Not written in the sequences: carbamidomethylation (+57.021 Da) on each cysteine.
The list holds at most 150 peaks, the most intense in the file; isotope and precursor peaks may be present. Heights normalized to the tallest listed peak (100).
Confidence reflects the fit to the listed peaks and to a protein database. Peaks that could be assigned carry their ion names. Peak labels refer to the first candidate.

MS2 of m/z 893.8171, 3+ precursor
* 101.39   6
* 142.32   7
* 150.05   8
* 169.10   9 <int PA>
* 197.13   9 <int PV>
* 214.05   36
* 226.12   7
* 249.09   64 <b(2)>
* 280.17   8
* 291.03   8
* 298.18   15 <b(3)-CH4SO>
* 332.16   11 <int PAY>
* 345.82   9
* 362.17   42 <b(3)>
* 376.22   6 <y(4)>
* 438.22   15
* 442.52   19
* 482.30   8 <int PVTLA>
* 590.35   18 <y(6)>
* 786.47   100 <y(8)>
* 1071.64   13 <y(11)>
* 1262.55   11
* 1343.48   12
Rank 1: TM[Oxidation]LPAYVTALGTQSSAATIPVTLASAK (60%)
Measured neutral mass: 2678.429 Da

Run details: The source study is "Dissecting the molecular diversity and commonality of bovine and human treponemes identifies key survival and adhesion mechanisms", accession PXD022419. Digestion protease: trypsin. The instrument used was Q Exactive.